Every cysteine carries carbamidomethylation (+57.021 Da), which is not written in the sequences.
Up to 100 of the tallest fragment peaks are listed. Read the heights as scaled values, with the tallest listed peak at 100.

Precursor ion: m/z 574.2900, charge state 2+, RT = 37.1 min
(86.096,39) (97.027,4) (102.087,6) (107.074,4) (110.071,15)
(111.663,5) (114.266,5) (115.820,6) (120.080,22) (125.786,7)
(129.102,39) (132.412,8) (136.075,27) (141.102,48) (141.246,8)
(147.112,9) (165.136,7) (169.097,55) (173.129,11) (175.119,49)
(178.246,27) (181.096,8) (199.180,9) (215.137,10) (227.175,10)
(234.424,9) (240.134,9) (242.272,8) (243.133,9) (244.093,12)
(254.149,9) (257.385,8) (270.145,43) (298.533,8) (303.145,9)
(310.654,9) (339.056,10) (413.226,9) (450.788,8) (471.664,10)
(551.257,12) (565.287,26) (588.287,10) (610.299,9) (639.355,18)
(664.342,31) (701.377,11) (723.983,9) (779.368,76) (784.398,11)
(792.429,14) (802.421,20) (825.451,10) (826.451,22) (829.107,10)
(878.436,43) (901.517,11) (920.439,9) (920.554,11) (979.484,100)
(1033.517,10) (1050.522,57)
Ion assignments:
ion	m/z
y8	979.484
y6	779.368
y9	1050.522
b2	169.097
y1	175.119
a2	141.102
y7	878.436
b3	270.145
Imm-L/I	86.096
y5	664.342
precursor-H2O++	565.287
Imm-F	120.080
y4	551.257
Assignment: PATVDLNFDR (prob. 99%)
Mods: none
Formula: C50H78N14O17
Monoisotopic mass: 1146.5669 Da
Precursor mass error: -1.3 ppm
Matched intensity: 53%
Cleavages seen: 7 of 9
Protein: Small ribosomal subunit protein bS16 (rpsP, A0A2A6ECG5)
Observed mass: 1146.565 Da
Cleavage: one end was not made by the enzyme

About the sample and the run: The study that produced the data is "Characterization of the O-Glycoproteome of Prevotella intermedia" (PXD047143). Organism(s): Prevotella intermedia ATCC 25611 = DSM 20706. Recorded for this sample: strain: ATCC 25611. The protease used was trypsin. The instrument was Orbitrap Fusion Lumos.